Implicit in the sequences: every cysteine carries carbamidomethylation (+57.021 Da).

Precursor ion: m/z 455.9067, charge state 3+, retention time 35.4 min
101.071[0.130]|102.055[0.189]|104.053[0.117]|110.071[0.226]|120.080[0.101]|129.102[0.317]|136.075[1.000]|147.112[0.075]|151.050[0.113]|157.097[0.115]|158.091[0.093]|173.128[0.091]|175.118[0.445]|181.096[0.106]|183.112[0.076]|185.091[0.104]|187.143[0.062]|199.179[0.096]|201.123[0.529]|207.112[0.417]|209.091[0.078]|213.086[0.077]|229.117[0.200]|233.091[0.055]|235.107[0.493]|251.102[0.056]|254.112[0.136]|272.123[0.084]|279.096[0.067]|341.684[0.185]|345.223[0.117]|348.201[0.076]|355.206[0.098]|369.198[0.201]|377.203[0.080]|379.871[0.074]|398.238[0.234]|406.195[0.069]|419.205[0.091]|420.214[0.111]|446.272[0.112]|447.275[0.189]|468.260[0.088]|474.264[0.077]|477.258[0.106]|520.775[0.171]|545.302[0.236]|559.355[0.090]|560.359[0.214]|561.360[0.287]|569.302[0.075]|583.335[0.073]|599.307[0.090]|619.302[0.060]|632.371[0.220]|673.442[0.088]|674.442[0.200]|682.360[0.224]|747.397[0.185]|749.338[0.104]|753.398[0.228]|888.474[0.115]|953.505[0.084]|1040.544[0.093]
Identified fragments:
175.12 → y1 +R
345.22 → y3 +GL
474.26 → y4 +E
545.30 → y5 +A
682.36 → y6 +H
341.68 → y6^2
753.40 → y7 +A
377.20 → y7^2
953.51 → y9 +SL
477.26 → y9^2
1040.54 → y10 +S
520.78 → y10^2
569.30 → y11^2 +P
379.87 → y11^3
229.12 → b2 +VE
158.09 → y1-NH3
201.12 → a2
254.11 → int(PSS-H2O)
272.12 → int(PSS)
102.06 → imm(E)
110.07 → imm(H)
Candidates, best first:
  VEPSSLAHAEGLR (very strong, 99%)
Mods: none; Formula: C58H96N18O20; Intensity explained: 35%; Bonds covered: 9 of 12; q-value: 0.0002; Protein match: Putative periplasmic serine endoprotease DegP-like (NITMOv2_2058, A0A0K2GC01); Protein positions: 400-412

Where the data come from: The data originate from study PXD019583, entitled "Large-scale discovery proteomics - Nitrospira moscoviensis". Species of origin: Nitrospira moscoviensis. Experimental condition: run type: fraction series; strain: M-1; genome: NZ_CP011801.1; material: cells; medium: NOB mineral salts medium with nitrite; setting: membrane bioreactor, steady state; extract: soluble protein fraction, high pH reversed-phase fractionated; fraction: high pH fraction 3. Protease: trypsin. Data acquired on Q Exactive.